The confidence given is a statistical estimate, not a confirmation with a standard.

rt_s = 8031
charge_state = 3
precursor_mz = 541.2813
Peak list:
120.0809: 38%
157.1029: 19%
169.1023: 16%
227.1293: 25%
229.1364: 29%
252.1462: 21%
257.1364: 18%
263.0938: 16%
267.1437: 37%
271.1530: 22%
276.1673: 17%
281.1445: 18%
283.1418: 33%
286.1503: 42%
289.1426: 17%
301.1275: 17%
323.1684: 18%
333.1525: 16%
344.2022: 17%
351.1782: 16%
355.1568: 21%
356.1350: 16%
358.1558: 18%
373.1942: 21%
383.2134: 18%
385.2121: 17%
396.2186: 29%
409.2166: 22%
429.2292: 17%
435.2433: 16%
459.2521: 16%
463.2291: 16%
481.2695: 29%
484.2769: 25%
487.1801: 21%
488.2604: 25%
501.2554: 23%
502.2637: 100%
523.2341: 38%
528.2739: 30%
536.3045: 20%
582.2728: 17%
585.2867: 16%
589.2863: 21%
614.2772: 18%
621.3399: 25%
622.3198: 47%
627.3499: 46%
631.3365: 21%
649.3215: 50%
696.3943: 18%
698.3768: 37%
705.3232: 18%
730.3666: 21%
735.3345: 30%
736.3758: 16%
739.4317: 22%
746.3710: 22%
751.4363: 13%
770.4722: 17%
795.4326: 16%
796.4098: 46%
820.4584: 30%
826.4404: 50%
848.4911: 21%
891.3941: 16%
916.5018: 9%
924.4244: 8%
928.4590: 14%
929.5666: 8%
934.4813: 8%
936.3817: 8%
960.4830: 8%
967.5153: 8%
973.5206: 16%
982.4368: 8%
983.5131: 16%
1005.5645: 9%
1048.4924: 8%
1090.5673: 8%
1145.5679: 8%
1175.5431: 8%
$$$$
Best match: KVNDAVAQFFPETR [near certain, 99%]
Calculated mass: 1620.8260 Da
Mass error: -2.4 ppm
Share of listed intensity explained: 24%
Peak annotations: F immonium = 120.0809 | y2+ = 276.1673 | y4+ = 502.2637 | b5+ = 528.2739 | b6+ = 627.3499 | y5+ = 649.3215 | b7+ = 698.3768 | y6+ = 796.4098 | b8+ = 826.4404 | b9+ = 973.5206

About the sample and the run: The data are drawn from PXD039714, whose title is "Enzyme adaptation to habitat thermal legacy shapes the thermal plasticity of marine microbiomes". Native proteomes of marine sediment microbial communities from sites along a latitudinal temperature gradient were analysed by shotgun proteomics. The study asks whether enzyme thermal adaptation to habitat temperature (mean annual temperature and variability) explains microbiome thermal plasticity. Sample conditions: organism: marine sediment microbial community; material: marine sediment proteome. Peptides were produced with trypsin as the protease. Spectra from TripleTOF 5600.